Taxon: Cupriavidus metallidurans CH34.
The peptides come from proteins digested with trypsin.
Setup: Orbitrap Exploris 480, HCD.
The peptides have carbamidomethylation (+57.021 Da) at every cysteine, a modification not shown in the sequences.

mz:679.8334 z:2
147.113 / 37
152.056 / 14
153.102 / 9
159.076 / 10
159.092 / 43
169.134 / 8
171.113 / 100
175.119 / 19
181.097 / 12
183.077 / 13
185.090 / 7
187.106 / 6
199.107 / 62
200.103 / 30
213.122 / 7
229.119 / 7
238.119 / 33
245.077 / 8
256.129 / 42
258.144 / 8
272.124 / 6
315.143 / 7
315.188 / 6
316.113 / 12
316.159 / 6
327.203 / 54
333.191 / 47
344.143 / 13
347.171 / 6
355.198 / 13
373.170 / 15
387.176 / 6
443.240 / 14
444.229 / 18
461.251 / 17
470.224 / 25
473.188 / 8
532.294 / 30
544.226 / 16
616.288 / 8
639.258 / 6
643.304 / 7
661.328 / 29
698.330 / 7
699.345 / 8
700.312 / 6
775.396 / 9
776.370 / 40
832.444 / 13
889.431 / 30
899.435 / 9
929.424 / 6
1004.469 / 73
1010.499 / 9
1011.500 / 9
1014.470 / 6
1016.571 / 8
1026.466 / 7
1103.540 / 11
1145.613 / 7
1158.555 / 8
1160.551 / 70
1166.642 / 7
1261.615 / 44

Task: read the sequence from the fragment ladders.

The neutral mass is 1357.652 Da for the 2+ precursor at m/z 679.8334.

In the y series, reading runs from the C-terminus and begins at water plus a proton (19.018):
y1 147.113: +128.095 = K
y2 333.191: +186.078 = W
y3 461.251: +128.060 = Q
y4 532.294: +71.043 = A
y5 661.328: +129.034 = E
y7 889.431: +228.103 = a gap, perhaps D + L/I, or E + V, or M + P, or N + N
y8 1004.469: +115.038 = D
y9 1103.540: +99.071 = V
y10 1160.551: +57.011 = G
y11 1261.615: +101.064 = T
MH+ minus the last y ion: 97.04 = P

b ladder as read from the N-terminus, with a proton (1.007) as the base:
b2 199.107: +198.100 = a gap, perhaps P + T
b3 256.129: +57.022 = G
b4 355.198: +99.069 = V
b5 470.224: +115.026 = D
b7 698.330: +228.106 = a gap, perhaps D + L/I, or E + V, or M + P
b? 1026.466: +328.136 = a stretch of undetermined residues
The whole peptide (MH+ - H2O) lies 314.18 above the last b ion, matching a gap, perhaps K + W

Result: PTGVD[228.106 Da]EAQWK, incomplete where a mass is shown.

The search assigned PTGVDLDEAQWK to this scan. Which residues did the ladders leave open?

The gap of 228.106 is LD, calculated 228.111.
Calculated mass 1357.651 Da; observed 1357.652 Da.

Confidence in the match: 99%
Matched peaks: {"y1": 147.11, "internal TG": 159.08, "imm W": 159.09, "a2": 171.11, "b2-H2O": 181.10, "b2": 199.11, "internal AQ": 200.10, "internal DL": 229.12, "b3-H2O": 238.12, "internal DE": 245.08, "b3": 256.13, "internal TGV": 258.14, "internal GVD": 272.12, "internal QW": 315.14, "internal DEA": 316.11, "a4": 327.20, "y2": 333.19, "internal DLD": 344.14, "b4": 355.20, "internal TGVD": 373.17, "y3-H2O": 443.24, "y3-NH3": 444.23, "y3": 461.25, "b5": 470.22, "internal DLDE": 473.19, "y4": 532.29, "y5": 661.33, "b7": 698.33, "y7": 889.43, "y8": 1004.47, "b10": 1026.47, "y9": 1103.54, "y10": 1160.55, "y11": 1261.62}